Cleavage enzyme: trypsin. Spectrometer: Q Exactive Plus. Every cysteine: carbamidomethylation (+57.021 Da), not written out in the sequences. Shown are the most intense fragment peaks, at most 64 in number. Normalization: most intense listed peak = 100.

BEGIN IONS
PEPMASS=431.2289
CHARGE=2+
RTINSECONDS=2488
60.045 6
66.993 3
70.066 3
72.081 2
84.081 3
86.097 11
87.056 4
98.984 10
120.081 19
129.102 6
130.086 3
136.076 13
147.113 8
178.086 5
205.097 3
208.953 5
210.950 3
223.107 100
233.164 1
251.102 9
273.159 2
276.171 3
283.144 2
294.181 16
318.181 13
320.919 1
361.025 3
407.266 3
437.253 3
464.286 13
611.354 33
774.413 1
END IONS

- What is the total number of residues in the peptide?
  It contains 7 residues.

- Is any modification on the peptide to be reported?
  No, there is none to report.

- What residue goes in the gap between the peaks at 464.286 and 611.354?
  It works out to 147.068, which fits phenylalanine (F) (residue mass 147.068).

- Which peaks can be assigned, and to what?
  {"147.113": "y1", "294.181": "y2", "407.266": "y3", "464.286": "y4", "611.354": "y5", "774.413": "y6", "251.102": "b2", "129.102": "y1-H2O", "130.086": "y1-NH3", "276.171": "y2-H2O", "60.045": "a1", "223.107": "a2", "205.097": "int. FG", "318.181": "int. FGL", "84.081": "imm K-NH3", "86.097": "imm L/I", "120.081": "imm F", "136.076": "imm Y"}

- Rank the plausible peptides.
  SYFGLFK - 0.99

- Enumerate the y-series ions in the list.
  y1, y2, y3, y4, y5 and y6.